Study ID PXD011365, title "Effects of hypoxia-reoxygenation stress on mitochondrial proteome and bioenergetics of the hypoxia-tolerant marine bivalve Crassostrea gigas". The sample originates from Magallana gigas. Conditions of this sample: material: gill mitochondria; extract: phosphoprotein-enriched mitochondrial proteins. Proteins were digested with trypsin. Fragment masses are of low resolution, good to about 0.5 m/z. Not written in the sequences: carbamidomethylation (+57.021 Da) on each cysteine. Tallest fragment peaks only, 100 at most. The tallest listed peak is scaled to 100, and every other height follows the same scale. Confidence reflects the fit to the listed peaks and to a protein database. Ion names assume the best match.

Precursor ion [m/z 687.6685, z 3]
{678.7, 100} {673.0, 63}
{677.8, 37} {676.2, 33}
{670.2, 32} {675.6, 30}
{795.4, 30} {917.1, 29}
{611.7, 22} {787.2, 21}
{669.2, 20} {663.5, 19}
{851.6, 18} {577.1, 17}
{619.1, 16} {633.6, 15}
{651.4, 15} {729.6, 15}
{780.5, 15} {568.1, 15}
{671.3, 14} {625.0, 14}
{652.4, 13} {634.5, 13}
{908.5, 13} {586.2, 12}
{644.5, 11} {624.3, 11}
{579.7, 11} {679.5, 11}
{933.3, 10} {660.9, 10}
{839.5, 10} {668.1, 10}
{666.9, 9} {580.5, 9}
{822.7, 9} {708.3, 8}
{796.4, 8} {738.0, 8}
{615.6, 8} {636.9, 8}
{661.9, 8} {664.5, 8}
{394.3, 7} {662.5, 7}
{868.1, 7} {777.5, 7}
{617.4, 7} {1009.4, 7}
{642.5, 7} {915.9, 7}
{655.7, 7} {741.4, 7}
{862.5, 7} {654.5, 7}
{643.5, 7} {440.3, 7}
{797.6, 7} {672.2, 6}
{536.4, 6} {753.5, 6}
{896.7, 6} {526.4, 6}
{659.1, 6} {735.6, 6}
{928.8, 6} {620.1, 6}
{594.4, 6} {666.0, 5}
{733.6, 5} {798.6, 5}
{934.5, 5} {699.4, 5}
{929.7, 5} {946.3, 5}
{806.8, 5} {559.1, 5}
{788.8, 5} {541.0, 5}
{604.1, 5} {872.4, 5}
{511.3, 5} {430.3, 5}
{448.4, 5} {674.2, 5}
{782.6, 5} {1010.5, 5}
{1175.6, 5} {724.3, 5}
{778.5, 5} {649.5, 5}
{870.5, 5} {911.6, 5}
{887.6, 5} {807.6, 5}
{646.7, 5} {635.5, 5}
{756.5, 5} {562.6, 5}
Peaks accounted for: 448.4 y4, 708.3 y6 +ME, 795.4 y7 +S, 908.5 y8 +L, 663.5 y12 2+, 735.6 b7, 633.6 b12 2+, 568.1 b11-H2O 2+, 624.3 b12-H2O 2+, 668.1 b13-H2O 2+, 577.1 b11 2+ or y5, 796.4 y7 isotope
Ranking:
* IHNLGTVTSQTLSMEEDGK via the M+1 peak (moderate, 65%)
* IHN[+0.9840]LGTVTSQTLSMEEDGK (very weak, 15%)
The 1 Da shift has two readings: isotope or deamidation.